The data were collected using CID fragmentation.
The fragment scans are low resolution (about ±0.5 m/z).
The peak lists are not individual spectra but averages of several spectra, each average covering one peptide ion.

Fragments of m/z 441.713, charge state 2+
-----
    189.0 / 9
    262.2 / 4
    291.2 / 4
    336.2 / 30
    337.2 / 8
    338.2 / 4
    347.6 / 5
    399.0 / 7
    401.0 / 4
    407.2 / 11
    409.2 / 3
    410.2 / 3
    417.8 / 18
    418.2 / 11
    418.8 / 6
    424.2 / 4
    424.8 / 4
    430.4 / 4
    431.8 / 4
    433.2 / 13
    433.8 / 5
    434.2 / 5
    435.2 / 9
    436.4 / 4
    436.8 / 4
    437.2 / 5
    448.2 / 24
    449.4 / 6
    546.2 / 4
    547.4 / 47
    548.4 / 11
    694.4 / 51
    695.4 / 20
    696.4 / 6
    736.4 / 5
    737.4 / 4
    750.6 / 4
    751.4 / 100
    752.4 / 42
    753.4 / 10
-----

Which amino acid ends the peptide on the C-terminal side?
K = lysine.

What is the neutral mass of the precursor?
Evaluating 2 × (m/z − 1.00728) gives 881.411 Da.

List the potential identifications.
MGFVWDK [99%]

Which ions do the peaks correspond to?
262.2 is y2 +DK, 448.2 is y3 +W, 547.4 is y4 +V, 694.4 is y5 +F, 751.4 is y6 +G, 189.0 is b2 +MG, 336.2 is b3 +F, 435.2 is b4 +V, 736.4 is b6 +WD, 407.2 is a4, 436.4 is b4 isotope, 449.4 is y3 isotope, 548.4 is y4 isotope, 695.4 is y5 isotope, 752.4 is y6 isotope

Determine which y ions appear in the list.
y2, y3, y4, y5 and y6.